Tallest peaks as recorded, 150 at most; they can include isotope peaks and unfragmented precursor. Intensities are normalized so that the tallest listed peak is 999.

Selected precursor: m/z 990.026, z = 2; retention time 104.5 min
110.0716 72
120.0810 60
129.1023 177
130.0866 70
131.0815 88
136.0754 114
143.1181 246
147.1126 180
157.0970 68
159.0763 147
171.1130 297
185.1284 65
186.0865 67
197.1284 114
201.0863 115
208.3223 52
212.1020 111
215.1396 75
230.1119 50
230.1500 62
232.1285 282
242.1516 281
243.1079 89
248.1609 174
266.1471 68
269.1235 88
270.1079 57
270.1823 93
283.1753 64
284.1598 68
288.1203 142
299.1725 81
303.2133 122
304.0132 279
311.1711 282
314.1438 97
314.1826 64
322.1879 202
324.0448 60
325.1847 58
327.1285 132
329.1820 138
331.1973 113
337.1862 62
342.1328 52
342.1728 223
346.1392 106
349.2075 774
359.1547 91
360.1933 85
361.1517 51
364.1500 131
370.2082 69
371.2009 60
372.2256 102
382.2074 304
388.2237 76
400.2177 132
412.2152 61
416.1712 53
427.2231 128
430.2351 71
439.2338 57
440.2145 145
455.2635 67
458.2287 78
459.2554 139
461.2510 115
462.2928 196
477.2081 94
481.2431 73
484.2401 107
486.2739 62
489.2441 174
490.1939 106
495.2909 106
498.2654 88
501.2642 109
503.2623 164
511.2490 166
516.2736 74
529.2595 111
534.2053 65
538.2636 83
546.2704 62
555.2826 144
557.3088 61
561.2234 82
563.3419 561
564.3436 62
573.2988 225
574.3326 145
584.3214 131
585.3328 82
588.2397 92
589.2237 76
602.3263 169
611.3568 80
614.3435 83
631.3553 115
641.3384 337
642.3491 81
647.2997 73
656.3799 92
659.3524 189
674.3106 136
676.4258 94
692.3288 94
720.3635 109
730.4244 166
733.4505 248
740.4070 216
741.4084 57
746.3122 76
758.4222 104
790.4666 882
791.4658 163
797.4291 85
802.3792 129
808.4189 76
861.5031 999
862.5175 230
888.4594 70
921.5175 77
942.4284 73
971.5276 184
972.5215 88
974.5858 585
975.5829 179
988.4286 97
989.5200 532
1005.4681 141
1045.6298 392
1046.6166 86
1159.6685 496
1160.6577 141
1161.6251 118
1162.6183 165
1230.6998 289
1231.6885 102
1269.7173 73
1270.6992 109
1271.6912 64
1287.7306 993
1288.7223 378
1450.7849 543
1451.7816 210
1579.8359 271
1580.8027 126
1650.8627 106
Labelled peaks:
- y1-H2O, 129.10
- y1-NH3, 130.09
- internal AS-CO, 131.08
- imm Y, 136.08
- a2, 143.12
- y1, 147.11
- internal AS, 159.08
- b2, 171.11
- internal LA, 185.13
- internal AN, 186.09
- internal IT-H2O, 197.13
- internal AE, 201.09
- internal ASA-H2O, 212.10
- internal IT, 215.14
- internal ASA, 230.11
- y2-H2O, 230.15
- b3, 242.15
- internal GAN, 243.11
- y2, 248.16
- internal SAE-H2O, 270.11
- internal SAE, 288.12
- internal NAL, 299.17
- b4-H2O, 311.17
- internal GANA, 314.14
- b4, 329.18
- y3-H2O, 331.20
- internal AEY-H2O, 346.14
- y3, 349.21
- internal ASAE, 359.15
- internal AEY, 364.15
- internal ANAL, 370.21
- a5, 372.23
- b5-H2O, 382.21
- b5, 400.22
- y4, 462.29
- a6, 501.26
- b6-H2O, 511.25
- b6, 529.26
- y5, 563.34
- y5 isotope, 564.34
- b7-H2O, 674.31
- y6, 676.43
- b7, 692.33
- y7, 733.45
- y8, 790.47
- y8 isotope, 791.47
- b9-H2O, 802.38
- y9, 861.50
- y10, 974.59
- y10 isotope, 975.58
- b11, 1005.47
- y11, 1045.63
- y12, 1159.67
- y13, 1230.70
- y14-H2O, 1269.72
- y14-NH3, 1270.70
- y14, 1287.73
- y15, 1450.78
- y15 isotope, 1451.78
- y16, 1579.84
- y17, 1650.86
Top candidate: GLASAEYGANALAGGITITTK
Chance of being right: 0.99
Formula: C86H143N23O30
Monoisotopic mass: 1978.0371 Da
Bond coverage: 19 of 20
Protein: TonB-dependent receptor (HCBAA847_1016, A0AAI8MMY8)
Residues: 154-174
Taxon: Helicobacter cinaedi
Precursor neutral mass: 1978.037 Da
Residues whose order the peaks leave open: G1-L2

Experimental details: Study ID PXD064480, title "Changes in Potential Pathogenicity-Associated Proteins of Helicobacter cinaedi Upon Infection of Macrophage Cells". The sample was taken from Helicobacter cinaedi CCUG 18818 = ATCC BAA-847. Proteome of Helicobacter cinaedi strain BAA-847 was profiled under standard culture conditions and after 24 h infection of M1-type macrophages derived from donor blood, to find proteins linked to pathogenicity and foam cell formation. Conditions of this sample: strain: ATCC BAA-847. Enzymatic digestion was performed using trypsin. Instrument = Q Exactive HF.